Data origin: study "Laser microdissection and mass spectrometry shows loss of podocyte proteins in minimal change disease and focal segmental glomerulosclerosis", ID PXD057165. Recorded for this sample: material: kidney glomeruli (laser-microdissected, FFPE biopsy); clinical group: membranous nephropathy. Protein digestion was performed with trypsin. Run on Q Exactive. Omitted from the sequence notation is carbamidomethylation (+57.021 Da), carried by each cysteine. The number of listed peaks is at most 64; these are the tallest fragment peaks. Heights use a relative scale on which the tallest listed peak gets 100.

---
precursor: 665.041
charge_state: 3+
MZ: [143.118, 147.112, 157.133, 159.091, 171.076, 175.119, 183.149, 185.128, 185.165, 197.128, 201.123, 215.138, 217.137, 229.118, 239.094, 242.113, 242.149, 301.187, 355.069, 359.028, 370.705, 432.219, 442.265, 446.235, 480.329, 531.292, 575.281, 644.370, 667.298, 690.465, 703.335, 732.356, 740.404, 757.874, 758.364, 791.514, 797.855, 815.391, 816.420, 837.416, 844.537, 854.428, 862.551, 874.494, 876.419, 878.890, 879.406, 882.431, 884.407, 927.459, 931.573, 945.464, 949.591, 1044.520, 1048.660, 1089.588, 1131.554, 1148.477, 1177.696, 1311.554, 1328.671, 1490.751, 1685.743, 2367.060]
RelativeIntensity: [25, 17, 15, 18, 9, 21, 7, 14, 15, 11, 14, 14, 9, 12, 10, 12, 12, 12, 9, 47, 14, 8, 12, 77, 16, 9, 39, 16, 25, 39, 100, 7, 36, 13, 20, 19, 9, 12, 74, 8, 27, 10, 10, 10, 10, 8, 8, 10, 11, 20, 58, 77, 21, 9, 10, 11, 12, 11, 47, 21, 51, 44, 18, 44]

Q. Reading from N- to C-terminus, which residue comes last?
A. Arginine [R].

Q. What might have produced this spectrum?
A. LRPIPITASVEIQEPSSR
Posterior probability: 0.99

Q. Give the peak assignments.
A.
| m/z | ion |
|---|---|
| 703.335 | y6 |
| 446.235 | y4 |
| 945.464 | y8 |
| 816.420 | y7 |
| 931.573 | b9-H2O |
| 1177.696 | b11 |
| 575.281 | y5 |
| 690.465 | b6 |
| 844.537 | b8-H2O |
| 949.591 | b9 |
| 175.119 | y1 |
| 927.459 | y8-H2O |
| 791.514 | b7 |
| 480.329 | b4 |
| 215.138 | internal-IT |
| 201.123 | internal-VE-CO |
| 1131.554 | y10 |
| 242.149 | internal-IQ |
| 229.118 | internal-VE |
| 197.128 | internal-IT-H2O |
| 862.551 | b8 |
| 1048.660 | b10 |
| 1044.520 | y9 |

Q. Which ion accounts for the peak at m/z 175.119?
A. The ion y1 accounts for m/z 175.119: the last residue (R), charge 1+.